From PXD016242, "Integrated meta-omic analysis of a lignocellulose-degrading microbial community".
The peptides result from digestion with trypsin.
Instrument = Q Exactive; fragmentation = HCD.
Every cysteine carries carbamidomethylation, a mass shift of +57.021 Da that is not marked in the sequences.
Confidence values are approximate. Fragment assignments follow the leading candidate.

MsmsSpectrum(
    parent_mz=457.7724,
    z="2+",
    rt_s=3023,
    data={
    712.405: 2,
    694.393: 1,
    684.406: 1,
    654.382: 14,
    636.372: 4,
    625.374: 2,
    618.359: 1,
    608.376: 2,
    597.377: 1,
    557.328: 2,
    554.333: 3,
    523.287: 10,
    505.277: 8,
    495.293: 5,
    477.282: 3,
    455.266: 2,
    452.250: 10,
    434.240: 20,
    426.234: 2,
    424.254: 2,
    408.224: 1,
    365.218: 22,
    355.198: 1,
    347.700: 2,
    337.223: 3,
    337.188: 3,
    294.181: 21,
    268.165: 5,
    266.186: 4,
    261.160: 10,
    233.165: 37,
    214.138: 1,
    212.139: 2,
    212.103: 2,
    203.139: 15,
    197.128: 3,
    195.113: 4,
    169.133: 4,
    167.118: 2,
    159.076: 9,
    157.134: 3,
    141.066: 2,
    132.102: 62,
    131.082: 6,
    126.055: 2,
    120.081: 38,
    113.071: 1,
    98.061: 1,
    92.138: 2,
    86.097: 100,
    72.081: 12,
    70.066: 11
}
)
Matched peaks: immonium P at 70.066 | immonium V at 72.081 | immonium L/I at 86.097 | immonium F at 120.081 | internal AS-CO at 131.082 | y1 at 132.102 | internal AS-H2O at 141.066 | internal AS at 159.076 | internal PP-CO at 167.118 | internal PV-CO at 169.133 | internal PP at 195.113 | internal PV at 197.128 | y2 at 203.139 | a2 at 233.165 | b2 at 261.160 | internal PVA at 268.165 | internal PPV at 294.181 | internal PVAS at 355.198 | internal PPVA at 365.218 | internal PVASA at 426.234 | internal PPVAS at 452.250 | b4 at 455.266 | internal PPVASA at 523.287 | b5 at 554.333 | y6 at 557.328 | a6 at 597.377 | b6 at 625.374 | y7-H2O at 636.372 | y7 at 654.382 | a7 at 684.406 | b7-H2O at 694.393 | b7 at 712.405
Candidate sequences:
- LFPPVASAL - high, 99%
Calculated monoisotopic mass: 913.5273 Da
Precursor mass error: +3.2 ppm
Backbone bonds with an ion: 7 of 8
Specificity: one end was not made by the enzyme